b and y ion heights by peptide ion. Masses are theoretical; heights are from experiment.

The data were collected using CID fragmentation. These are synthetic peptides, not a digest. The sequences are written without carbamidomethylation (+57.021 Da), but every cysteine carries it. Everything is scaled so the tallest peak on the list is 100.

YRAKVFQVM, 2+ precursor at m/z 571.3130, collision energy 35
* 249.127  8.29 "y2"
* 260.156  1.39 "b4^2+"
* 309.690  6.06 "b5^2+"
* 320.172  9.32 "b2"
* 376.212  2.17 "y6^2+"
* 377.185  2.58 "y3"
* 383.224  7.75 "b6^2+"
* 391.209  5.24 "b3"
* 447.253  9.79 "b7^2+"
* 496.787  100.00 "b8^2+"
* 519.304  14.16 "b4"
* 524.254  9.59 "y4"
* 618.372  26.90 "b5"
* 623.322  0.79 "y5"
* 751.417  0.67 "y6"
* 765.441  19.48 "b6"
* 822.454  4.89 "y7"
* 893.499  20.76 "b7"
* 978.555  0.27 "y8"
* 992.568  1.70 "b8"

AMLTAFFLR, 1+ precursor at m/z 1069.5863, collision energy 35
* 417.217  20.61 "b4"
* 435.271  62.94 "y3"
* 488.254  12.39 "b5"
* 582.340  65.97 "y4"
* 635.322  66.41 "b6"
* 653.377  74.76 "y5"
* 754.425  100.00 "y6"
* 782.391  96.34 "b7"
* 867.509  21.90 "y7"
* 895.475  10.06 "b8"
* 998.549  9.09 "y8"

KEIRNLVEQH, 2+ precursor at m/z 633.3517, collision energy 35
* 258.145  3.69 "b2"
* 284.135  3.16 "y2"
* 313.169  0.80 "y5^2+"
* 321.190  0.49 "b5^2+"
* 370.190  3.38 "y6^2+"
* 371.229  3.48 "b3"
* 413.178  12.24 "y3"
* 427.266  5.08 "b7^2+"
* 448.241  6.65 "y7^2+"
* 491.788  8.60 "b8^2+"
* 504.783  19.32 "y8^2+"
* 512.246  10.78 "y4"
* 527.330  7.94 "b4"
* 555.817  15.14 "b9^2+"
* 569.304  28.05 "y9^2+"
* 625.330  100.00 "y5"
* 641.373  3.26 "b5"
* 739.373  5.67 "y6"
* 754.457  13.81 "b6"
* 853.525  52.20 "b7"
* 895.474  11.87 "y7"
* 982.568  52.59 "b8"
* 1008.559  16.59 "y8"
* 1110.627  77.15 "b9"
* 1137.601  5.36 "y9"